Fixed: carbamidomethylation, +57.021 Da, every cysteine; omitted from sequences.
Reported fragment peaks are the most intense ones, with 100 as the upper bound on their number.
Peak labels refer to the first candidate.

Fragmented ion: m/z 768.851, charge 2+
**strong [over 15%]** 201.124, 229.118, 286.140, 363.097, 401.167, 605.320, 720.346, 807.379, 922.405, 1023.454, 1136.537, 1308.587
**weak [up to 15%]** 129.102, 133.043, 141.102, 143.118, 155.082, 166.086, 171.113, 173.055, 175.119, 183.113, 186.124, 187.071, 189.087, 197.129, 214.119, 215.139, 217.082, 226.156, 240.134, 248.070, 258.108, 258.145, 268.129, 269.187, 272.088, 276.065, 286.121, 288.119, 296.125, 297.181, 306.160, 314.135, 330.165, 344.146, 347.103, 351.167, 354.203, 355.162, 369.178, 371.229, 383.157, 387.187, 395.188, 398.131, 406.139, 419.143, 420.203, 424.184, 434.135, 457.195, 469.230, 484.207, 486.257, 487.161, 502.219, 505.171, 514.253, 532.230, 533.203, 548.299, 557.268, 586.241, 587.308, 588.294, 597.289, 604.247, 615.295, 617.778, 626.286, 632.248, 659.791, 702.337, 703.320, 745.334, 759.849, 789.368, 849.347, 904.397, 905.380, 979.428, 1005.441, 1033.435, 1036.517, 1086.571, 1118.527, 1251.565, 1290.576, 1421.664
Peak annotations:
y1 +R: 175.12
y2 +M: 306.16
y3 +N: 420.20
y4 +K: 548.30
y5 +G: 605.32
y6 +D: 720.35
y7 +S: 807.38
y8 +D: 922.41
y9 +T: 1023.45
y10 +L: 1136.54
y11 +D: 1251.57
y11^2: 626.29
y12 +G: 1308.59
y13 +L: 1421.66
b2 +DL: 229.12
b3 +G: 286.14
b4 +D: 401.17
b5 +L: 514.25
b6 +T: 615.30
y5-17: 588.29
y6-18: 702.34
y6-17: 703.32
y7-18: 789.37
y7-18^2: 395.19
y8-18: 904.40
y8-17: 905.38
y9-18: 1005.44
y10-18: 1118.53
y11-17^2: 617.78
y12-18: 1290.58
b3-18: 268.13
b4-18: 383.16
b6-18: 597.29
a2: 201.12
a3: 258.15
a5: 486.26
a6: 587.31
prec-18^2: 759.85
internal LG-28: 143.12
internal LG: 171.11
internal GD: 173.06
internal GK: 186.12
internal TD-28: 189.09
internal LT-18: 197.13
internal LT: 215.14
internal TD: 217.08
internal DLT: 330.17
internal GDLT: 387.19
internal TDSD: 419.14
Proposed sequence: DLGDLTDSDGKNMR
Probability: 99%
Calculated monoisotopic mass: 1535.6886 Da; Bond coverage: 13 of 13; Precursor neutral mass: 1535.687 Da; Order not shown by the fragments: none

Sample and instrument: Sampled organism(s): Caenorhabditis elegans. The sample: strain: syp-4::ha(ie29); gfp::cosa-1(meIs8); genotype: HA-tagged SYP-4, GFP-tagged COSA-1; material: meiotic nuclei from germline; time: young adult (48 hours after L1); medium: peptone-enriched nematode growth medium with E. coli OP50; treatment: bait: anti-HA antibody (SYP-4::HA); extract: anti-HA immunoprecipitation, in-gel digestion. Peptides were produced with chymotrypsin as the protease.